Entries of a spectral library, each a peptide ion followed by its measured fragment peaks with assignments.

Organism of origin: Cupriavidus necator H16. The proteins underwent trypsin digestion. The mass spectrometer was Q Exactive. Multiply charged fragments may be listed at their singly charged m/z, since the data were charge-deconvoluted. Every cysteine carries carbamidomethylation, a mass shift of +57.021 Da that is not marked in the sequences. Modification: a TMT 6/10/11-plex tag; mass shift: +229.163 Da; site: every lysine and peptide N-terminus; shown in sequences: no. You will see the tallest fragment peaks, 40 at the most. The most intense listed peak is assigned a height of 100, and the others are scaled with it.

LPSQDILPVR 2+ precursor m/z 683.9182
-----
110.07 (7)
112.09 (4) imm R-NH3
120.08 (12)
136.08 (10)
143.12 (7)
158.09 (4) y1-NH3
159.09 (6)
169.13 (7)
173.15 (6)
175.12 (27) y1
186.15 (5)
188.16 (4)
197.13 (5)
230.17 (100) cleaved tag
239.10 (5)
315.26 (32) a1
329.24 (4)
343.26 (37) b1
354.22 (14) y3-NH3
359.03 (11)
371.24 (9) y3
376.28 (15)
428.18 (8) int PSQD
433.30 (10)
520.33 (13)
541.26 (5) int PSQDI
597.41 (29) y5
633.42 (8)
770.43 (23) b5
786.43 (8)
857.50 (5)
883.51 (8) b6
885.50 (6)
927.53 (5) y8
996.60 (6) b7
1024.58 (53) y9
1137.67 (6)
1208.70 (11)
1211.71 (29)
1366.83 (77) precursor
-----
How sure: 99%